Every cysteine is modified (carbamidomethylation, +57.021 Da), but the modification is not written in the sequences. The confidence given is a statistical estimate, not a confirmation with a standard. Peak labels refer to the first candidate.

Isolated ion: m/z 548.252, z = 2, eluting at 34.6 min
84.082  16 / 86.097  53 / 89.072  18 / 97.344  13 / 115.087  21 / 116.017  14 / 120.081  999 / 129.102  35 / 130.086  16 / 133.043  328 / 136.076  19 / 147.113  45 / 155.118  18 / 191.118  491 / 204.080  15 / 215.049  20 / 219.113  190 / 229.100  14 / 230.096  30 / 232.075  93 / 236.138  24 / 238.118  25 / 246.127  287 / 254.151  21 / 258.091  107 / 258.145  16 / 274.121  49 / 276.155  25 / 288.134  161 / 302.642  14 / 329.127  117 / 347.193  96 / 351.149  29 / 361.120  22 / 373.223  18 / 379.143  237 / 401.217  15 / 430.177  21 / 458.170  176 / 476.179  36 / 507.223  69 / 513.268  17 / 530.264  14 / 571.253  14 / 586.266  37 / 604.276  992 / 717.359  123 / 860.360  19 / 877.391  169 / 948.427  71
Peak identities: 147.113 = y1, 276.155 = y2, 347.193 = y3, 507.223 = y4, 604.276 = y5, 302.642 = y5++, 717.359 = y6, 877.391 = y7, 948.427 = y8, 219.113 = b2, 379.143 = b3, 129.102 = y1-H2O, 130.086 = y1-NH3, 258.145 = y2-H2O, 586.266 = y5-H2O, 860.360 = y7-NH3, 191.118 = a2, 351.149 = a3, 204.080 = AC-CO internal, 230.096 = PC-CO internal, 232.075 = AC internal, 246.127 = CI-CO internal, 258.091 = PC internal, 274.121 = CI internal, 329.127 = PCA internal, 361.120 = CAE internal, 458.170 = PCAE internal, 84.082 = immonium K-NH3, 86.097 = immonium L/I, 120.081 = immonium F, 133.043 = immonium C(cam)
Shortlist:
1. FACIPCAEK [99%]
Modified residues: only the fixed ones
Calculated monoisotopic mass: 1094.4889 Da
Explained intensity: 91%
Cleavages seen: 8 of 8
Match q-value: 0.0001
Precursor neutral mass: 1094.489 Da

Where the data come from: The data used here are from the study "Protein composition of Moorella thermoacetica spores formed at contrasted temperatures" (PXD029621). The biological material was derived from Moorella thermoacetica ATCC 39073. Recorded for this sample: strain: ATCC 39073; material: spores; treatment: sporulation at 55 °C; medium: meat liver agar; extract: total spore protein extract. Proteins were digested with trypsin. Which instrument and fragmentation? Exactive Plus and HCD.